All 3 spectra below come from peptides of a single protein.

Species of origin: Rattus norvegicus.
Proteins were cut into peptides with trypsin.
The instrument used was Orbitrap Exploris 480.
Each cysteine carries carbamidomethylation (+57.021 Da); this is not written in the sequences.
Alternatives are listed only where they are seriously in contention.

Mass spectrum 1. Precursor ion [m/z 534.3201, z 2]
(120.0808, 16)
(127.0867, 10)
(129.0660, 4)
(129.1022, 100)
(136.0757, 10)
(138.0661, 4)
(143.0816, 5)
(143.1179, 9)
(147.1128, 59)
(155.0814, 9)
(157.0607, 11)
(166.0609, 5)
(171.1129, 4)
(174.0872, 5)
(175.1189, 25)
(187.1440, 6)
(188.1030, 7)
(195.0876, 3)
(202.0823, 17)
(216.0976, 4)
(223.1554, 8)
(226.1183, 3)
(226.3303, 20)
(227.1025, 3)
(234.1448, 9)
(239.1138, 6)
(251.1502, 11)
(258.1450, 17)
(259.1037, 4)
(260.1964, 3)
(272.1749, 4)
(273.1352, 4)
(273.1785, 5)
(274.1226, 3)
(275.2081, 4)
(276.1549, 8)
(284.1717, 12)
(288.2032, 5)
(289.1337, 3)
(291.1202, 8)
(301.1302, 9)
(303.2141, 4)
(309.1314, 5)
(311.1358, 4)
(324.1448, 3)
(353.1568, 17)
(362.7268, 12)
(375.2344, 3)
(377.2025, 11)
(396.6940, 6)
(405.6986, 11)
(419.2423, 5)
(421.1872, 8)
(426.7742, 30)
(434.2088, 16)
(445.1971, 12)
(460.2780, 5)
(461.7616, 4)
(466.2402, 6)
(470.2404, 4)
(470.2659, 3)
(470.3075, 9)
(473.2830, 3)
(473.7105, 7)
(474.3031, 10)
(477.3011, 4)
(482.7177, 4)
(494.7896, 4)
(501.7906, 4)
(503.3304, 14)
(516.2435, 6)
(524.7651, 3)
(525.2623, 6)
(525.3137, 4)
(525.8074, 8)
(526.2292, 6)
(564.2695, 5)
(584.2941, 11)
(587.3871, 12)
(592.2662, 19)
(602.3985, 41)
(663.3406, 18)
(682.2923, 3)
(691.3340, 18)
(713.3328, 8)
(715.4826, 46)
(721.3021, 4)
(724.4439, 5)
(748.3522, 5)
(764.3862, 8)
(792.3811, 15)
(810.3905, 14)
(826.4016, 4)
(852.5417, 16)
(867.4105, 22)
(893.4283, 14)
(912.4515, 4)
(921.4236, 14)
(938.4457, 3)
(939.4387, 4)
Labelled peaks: 129.10 y1-H2O, 147.11 y1, 188.10 a2, 216.10 b2, 303.21 y2, 353.16 b3, 426.77 y7²⁺, 466.24 b4, 477.30 y8²⁺, 503.33 y4, 525.31 p-H2O²⁺, 525.81 p-NH3²⁺, 602.40 y5, 715.48 y6, 852.54 y7
ID: NTHLVSLRK - confident, 99%
Probably co-isolated: RCQFVTEK (2+, m/z 534.27): 276.15 y2, 377.20 y3, 445.20 b3, 592.27 b4, 691.33 b5, 792.38 b6, 921.42 b7

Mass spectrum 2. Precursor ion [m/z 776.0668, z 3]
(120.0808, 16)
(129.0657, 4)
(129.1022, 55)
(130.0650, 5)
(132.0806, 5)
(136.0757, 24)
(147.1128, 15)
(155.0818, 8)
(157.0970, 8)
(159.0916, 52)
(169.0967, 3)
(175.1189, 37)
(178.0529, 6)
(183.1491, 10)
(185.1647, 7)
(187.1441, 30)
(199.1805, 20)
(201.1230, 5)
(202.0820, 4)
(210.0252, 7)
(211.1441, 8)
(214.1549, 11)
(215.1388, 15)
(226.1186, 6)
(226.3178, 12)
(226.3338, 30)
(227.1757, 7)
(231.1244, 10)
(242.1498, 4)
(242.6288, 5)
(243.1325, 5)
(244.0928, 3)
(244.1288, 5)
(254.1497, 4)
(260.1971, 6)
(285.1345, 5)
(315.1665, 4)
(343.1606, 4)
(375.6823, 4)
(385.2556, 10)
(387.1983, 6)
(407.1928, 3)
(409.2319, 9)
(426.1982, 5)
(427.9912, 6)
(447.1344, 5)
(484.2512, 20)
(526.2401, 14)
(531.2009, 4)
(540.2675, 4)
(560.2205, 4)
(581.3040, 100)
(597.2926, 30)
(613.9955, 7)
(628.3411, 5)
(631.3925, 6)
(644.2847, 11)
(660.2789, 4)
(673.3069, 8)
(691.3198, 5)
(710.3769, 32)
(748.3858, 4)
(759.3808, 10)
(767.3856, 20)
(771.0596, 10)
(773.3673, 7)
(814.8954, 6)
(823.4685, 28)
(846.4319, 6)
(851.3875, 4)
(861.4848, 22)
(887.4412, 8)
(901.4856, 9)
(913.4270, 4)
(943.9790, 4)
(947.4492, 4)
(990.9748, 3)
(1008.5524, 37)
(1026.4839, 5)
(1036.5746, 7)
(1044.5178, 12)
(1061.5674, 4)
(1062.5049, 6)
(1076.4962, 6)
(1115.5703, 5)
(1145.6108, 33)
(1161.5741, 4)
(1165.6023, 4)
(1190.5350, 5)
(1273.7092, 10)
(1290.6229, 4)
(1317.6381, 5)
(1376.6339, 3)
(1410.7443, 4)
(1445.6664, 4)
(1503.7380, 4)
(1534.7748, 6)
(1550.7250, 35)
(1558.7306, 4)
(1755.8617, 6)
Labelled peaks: 175.12 y1, 187.14 a2, 215.14 b2, 343.16 internal VEN, 409.23 y3, 540.27 y4, 581.30 b11²⁺, 597.29 y5, 710.38 y6, 823.47 y7, 990.97 y18-H2O²⁺, 1036.57 y9, 1044.52 b10-H2O, 1062.50 b10, 1161.57 b11, 1165.60 y10, 1290.62 b12, 1503.74 b14, 1755.86 y16
ID: TIIDKSSEMGVENVILGMPHR - confident, 99%

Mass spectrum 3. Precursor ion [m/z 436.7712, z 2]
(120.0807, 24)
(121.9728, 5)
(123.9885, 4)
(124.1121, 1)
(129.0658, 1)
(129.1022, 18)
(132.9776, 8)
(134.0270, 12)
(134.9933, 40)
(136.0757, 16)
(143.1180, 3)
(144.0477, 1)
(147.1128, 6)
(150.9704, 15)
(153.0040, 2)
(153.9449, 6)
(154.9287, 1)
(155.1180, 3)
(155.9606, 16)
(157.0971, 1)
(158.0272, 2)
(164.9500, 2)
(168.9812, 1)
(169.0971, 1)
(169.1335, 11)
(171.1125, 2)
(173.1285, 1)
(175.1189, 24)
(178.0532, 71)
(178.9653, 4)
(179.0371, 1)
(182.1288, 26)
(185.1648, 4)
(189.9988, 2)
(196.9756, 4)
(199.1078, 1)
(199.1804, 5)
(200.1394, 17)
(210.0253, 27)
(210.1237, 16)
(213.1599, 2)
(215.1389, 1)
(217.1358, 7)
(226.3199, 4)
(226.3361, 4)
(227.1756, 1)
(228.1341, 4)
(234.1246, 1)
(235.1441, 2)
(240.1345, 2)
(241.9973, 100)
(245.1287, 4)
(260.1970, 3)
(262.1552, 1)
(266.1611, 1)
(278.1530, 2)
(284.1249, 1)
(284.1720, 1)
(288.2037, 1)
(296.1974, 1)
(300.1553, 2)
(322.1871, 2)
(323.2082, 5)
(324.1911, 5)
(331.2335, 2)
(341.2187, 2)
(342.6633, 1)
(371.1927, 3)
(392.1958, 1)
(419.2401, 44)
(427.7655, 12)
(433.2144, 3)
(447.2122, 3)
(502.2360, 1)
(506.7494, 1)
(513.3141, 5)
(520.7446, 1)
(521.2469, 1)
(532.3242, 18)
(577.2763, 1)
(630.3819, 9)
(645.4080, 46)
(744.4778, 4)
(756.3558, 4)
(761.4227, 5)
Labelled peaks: 120.08 Imm-F, 175.12 y1, 200.14 a2, 210.12 b2-H2O, 228.13 b2, 322.19 y2, 323.21 y5²⁺, 324.19 b3-NH3, 341.22 b3, 419.24 y3, 427.77 p-H2O²⁺, 532.32 y4, 645.41 y5, 744.48 y6
ID: QVLLPFR - confident, 99%

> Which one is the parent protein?
2-oxoglutarate dehydrogenase-like, mitochondrial (Ogdhl, D3ZQD3).

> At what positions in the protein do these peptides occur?
TIIDKSSEMGVENVILGMPHR (279-299), QVLLPFR (831-837), NTHLVSLRK (986-994).

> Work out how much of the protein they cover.
A total of 37 of 1010 residues (4%).